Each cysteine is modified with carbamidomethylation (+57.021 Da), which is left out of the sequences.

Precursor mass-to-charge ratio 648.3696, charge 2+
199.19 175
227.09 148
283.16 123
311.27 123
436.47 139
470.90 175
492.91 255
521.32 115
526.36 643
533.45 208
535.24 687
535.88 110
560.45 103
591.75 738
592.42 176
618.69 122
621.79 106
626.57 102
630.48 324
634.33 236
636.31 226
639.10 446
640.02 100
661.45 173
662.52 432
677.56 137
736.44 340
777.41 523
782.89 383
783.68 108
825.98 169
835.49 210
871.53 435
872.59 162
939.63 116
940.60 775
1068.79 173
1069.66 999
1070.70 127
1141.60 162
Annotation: 533.45 y4, 662.52 y5 +E, 777.41 y6 +D, 940.60 y7 +Y, 470.90 y7²⁺, 1069.66 y8 +E, 535.24 y8²⁺, 591.75 y9²⁺ +L, 227.09 b2 +IL, 634.33 b5 +EYD, 1141.60 b9, 199.19 a2, 639.10 precursor-H2O²⁺, 1070.70 y8 13C
Putative IDs:
1) ILEYDEVLR(+10.01)K(+8.01), probability 99%
Formula: C46[13C]12H96N8[15N]6O18; Calculated monoisotopic mass: 1294.7252 Da; Error: -0.4 ppm; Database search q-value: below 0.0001; From protein: Protein translocase subunit SecA 1 (secA1, A6QF62); Residues: 602-611; Species: Staphylococcus aureus; Residues the ladder does not order: V7-R9

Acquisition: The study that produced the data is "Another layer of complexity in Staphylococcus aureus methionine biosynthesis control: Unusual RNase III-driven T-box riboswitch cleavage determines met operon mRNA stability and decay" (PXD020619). Source species: Staphylococcus aureus subsp. aureus str. Newman. Cleavage enzyme: trypsin. Precursors were fragmented using CID. MS2 resolution: low (0.5 m/z tolerance).